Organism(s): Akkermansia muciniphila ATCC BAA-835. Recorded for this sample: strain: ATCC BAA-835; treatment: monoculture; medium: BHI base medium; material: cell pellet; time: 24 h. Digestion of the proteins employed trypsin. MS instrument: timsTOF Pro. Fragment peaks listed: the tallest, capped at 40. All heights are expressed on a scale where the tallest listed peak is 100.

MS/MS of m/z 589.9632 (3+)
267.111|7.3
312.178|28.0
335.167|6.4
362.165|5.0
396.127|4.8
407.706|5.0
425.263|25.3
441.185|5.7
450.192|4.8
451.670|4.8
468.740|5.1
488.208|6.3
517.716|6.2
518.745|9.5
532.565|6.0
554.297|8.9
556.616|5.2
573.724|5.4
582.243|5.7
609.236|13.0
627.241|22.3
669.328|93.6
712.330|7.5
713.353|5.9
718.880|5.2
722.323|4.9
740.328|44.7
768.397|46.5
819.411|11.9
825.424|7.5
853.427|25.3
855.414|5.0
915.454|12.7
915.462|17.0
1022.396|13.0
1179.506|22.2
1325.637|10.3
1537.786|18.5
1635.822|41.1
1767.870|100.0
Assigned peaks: 312.178 [y2]; 335.167 [y5²⁺]; 425.263 [y3]; 554.297 [y4]; 609.236 [b6-H2O]; 627.241 [b6]; 669.328 [y5]; 718.880 [y12²⁺]; 722.323 [b7-H2O]; 740.328 [b7]; 768.397 [y6]; 825.424 [a8]; 853.427 [b8]; 915.462 [y7]; 1325.637 [b12-H2O]; 1767.870 [prec]
Peptide: [-18.0106]-EYGHGTLLFVDEIHR
Reliability: more likely than not, 70%